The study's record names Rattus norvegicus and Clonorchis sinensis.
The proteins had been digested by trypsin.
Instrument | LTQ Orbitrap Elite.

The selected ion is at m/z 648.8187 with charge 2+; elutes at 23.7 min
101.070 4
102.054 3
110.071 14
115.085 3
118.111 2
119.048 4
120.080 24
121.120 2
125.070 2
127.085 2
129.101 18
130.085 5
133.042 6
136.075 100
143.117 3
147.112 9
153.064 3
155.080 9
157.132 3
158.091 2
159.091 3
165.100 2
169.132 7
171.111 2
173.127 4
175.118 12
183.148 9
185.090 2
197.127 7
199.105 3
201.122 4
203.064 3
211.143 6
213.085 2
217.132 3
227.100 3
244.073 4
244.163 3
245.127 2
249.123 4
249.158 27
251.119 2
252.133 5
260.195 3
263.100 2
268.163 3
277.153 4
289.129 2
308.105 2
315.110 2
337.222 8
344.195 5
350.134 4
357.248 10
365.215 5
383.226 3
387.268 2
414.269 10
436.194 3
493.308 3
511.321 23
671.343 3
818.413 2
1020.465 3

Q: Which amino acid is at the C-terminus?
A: K, that is, lysine.

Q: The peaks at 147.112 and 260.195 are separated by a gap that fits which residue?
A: Delta = 113.083; match: leucine or isoleucine (L/I) (residue mass 113.084).

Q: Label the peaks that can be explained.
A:
147.112: y1
260.195: y2
357.248: y3
414.269: y4
511.321: y5
818.413: y7
277.153: b2
129.101: y1-H2O
130.085: y1-NH3
249.158: a2
127.085: int. PG-CO
155.080: int. PG
173.127: int. LS-CO
183.148: int. PL-CO
201.122: int. LS
203.064: int. SD
211.143: int. PL
252.133: int. PGP
263.100: int. DF
268.163: int. GPL
308.105: int. FC[Carbamidomethyl]
315.110: int. C[Carbamidomethyl]PG
350.134: int. SDF
365.215: int. PGPL
120.080: imm. F
133.042: imm. C(cam)
136.075: imm. Y

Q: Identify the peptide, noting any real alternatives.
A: YLSDFC[Carbamidomethyl]PGPLK
Match confidence: 99%